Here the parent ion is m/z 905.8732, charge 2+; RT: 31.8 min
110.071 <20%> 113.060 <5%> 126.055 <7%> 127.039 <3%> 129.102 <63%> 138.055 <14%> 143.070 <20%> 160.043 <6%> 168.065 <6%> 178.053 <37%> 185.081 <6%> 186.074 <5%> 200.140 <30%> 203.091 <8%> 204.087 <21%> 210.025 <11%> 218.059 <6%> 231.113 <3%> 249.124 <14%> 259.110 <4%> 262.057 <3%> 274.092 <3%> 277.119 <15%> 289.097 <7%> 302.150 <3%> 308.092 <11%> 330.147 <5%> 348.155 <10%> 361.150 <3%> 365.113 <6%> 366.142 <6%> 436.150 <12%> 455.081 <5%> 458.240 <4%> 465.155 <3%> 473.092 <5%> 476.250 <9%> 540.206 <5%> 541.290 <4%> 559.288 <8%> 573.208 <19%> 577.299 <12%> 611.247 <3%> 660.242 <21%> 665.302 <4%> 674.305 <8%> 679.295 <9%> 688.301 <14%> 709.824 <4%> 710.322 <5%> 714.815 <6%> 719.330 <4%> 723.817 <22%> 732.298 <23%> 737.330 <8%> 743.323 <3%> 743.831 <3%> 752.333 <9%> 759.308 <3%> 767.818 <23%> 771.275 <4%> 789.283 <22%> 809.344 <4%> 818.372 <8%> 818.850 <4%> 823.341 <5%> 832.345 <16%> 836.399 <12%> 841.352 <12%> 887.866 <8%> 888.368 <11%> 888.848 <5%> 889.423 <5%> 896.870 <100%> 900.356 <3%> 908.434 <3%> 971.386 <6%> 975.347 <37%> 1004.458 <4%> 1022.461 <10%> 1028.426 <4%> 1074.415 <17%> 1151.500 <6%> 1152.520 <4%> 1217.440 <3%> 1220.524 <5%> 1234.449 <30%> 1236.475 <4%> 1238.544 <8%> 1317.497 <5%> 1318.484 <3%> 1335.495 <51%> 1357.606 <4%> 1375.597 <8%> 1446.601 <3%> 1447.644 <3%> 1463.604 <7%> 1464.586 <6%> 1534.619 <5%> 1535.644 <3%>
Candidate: EFAKTC[Carbamidomethyl]VADESHAGC[Carbamidomethyl]E, 99%
Modified residues: carbamidomethylation on C6 and carbamidomethylation on C15
Error: +1.1 ppm
Explained intensity: 64%
Cleavages seen: 14 of 15
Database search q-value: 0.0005
From protein: Albumin (ALB, P02769)
What each peak is:
imm. H 110.07
int(AK) 200.14
int(GC[Carbamidomethyl]) 218.06
a2 249.12
b2-H2O 259.11
b2 277.12
int(AGC[Carbamidomethyl]) 289.10
y2 308.09
b3-H2O 330.15
b3 348.16
y3 365.11
y4 436.15
b4-H2O 458.24
b4 476.25
b5-H2O 559.29
y5 573.21
b5 577.30
y6 660.24
b12-H2O 2+ 679.30
b12 2+ 688.30
b13-H2O 2+ 714.82
b13 2+ 723.82
y13 2+ 732.30
b6 737.33
b14-H2O 2+ 743.32
b14-H2O 2+ iso1 743.83
b14 2+ 752.33
y14-NH3 2+ 759.31
y14 2+ 767.82
y7-H2O 771.28
y7 789.28
b15-H2O 2+ 823.34
b15 2+ 832.35
b7 836.40
y15 2+ 841.35
b8-H2O 889.42
parent-H2O 2+ 896.87
y9 975.35
b9-H2O 1004.46
b9 1022.46
y10 1074.42
b10 1151.50
b11-H2O 1220.52
y11 1234.45
b11 1238.54
y12 1335.50
b12 1375.60
y14 1534.62

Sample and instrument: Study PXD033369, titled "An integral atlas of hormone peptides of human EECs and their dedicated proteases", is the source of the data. Species: Homo sapiens. Recorded for this sample: genotype: wild type. Digestion protocol: none (no protease). The spectra were recorded on Orbitrap Exploris 480.